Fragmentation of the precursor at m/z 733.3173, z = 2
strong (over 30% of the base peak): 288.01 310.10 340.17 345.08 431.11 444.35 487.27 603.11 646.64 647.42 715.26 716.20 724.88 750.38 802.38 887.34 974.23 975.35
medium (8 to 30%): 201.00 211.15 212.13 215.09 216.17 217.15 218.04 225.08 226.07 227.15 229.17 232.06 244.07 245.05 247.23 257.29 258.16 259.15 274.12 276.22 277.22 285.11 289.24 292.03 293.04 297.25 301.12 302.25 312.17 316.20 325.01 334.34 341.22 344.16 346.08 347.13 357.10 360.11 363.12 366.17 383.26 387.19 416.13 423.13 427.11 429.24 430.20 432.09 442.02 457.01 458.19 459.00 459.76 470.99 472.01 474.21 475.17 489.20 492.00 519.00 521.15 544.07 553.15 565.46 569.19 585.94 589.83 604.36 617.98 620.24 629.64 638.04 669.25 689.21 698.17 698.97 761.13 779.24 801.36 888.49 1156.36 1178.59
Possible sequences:
#1 [Acetyl]-MNGFSHFNEQGR - 0.99
PTMs: acetylation on the N-terminus; Molecular formula: C62H88N20O20S; Calculated mass: 1464.6204 Da; Intensity explained: 26%; Precursor neutral mass: 1464.620 Da
Peaks accounted for:
- 232.06: y2+
- 360.11: y3+
- 489.20: y4+
- 603.11: y5+
- 750.38: y6+
- 887.34: y7+
- 444.35: y7++
- 974.23: y8+
- 1178.59: y10+
- 589.83: y10++
- 288.01: b2+
- 345.08: b3+
- 492.00: b4+
- 215.09: y2-NH3+
- 698.17: b6-H2O+
- 646.64: y11++ or b11++
- 888.49: y7+ isotope

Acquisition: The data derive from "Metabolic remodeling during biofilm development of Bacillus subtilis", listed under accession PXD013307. The sample under study is from Bacillus subtilis subsp. subtilis NCIB 3610 = ATCC 6051 = DSM 10. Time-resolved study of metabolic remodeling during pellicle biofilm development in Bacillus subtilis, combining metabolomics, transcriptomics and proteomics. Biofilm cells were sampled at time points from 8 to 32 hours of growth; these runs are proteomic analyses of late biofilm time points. Experimental condition: strain: NCIB 3610; material: pellicle biofilm cells; time: 28 h. The proteins were cleaved with trypsin. Fragmentation mode: HCD. Fragment masses are of low resolution, good to about 0.5 m/z.